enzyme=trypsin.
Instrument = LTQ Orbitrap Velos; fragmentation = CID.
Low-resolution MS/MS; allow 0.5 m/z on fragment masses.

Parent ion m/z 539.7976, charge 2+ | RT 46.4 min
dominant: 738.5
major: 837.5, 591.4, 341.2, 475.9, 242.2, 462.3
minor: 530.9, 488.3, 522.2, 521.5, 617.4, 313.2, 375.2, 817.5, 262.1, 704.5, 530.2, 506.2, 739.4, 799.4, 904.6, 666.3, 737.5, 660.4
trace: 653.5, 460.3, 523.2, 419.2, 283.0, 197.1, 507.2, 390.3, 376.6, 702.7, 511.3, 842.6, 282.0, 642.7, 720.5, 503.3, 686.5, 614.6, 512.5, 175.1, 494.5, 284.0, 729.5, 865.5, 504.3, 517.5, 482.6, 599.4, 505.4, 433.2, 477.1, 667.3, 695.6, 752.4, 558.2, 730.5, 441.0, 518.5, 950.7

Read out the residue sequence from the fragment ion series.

Precursor at m/z 539.7976 and 2+, hence neutral mass 1077.581 Da.

Series: y; read from: C-terminus; start: water plus a proton (19.018):
y1 175.1: +156.1 = R
y2 262.1: +87.0 = S
y3 375.2: +113.1 = L/I
y4 462.3: +87.1 = S
y5 591.4: +129.1 = E
y6 738.5: +147.1 = F
y7 837.5: +99.0 = V
How far from the last y ion to MH+? 241.1 = a gap that may be K/Q + L/I (this step gives no order)

For the b series, read from the N-terminus and start from a proton (1.007):
b 242.2: +241.2 = a gap that may be K/Q + L/I (this step gives no order)
b 341.2: +99.0 = V
b 488.3: +147.1 = F
b 617.4: +129.1 = E
b 704.5: +87.1 = S
b 817.5: +113.0 = L/I
b 904.6: +87.1 = S
Subtract the last b ion from the whole peptide (MH+, less water): 156.0 = R

Putting the steps together: [241.2]VFESLSR. This is not a full sequence. L is written for L/I.

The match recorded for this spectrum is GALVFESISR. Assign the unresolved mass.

GAL weighs 241.143, for the gap of 241.2.
Peptide mass: 1077.582 Da (calculated).

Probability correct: 99%
Assigned peaks: 175.1 (y1), 242.2 (b3), 262.1 (y2), 313.2 (a4), 341.2 (b4), 375.2 (y3), 419.2 (y7^2), 460.3 (a5), 462.3 (y4), 475.9 (y8^2), 488.3 (b5), 511.3 (y9^2), 530.9 (prec-H2O^2), 591.4 (y5), 599.4 (b6-H2O), 617.4 (b6), 704.5 (b7), 720.5 (y6-H2O), 738.5 (y6), 739.4 (y6 M+1), 799.4 (b8-H2O), 817.5 (b8), 837.5 (y7), 904.6 (b9)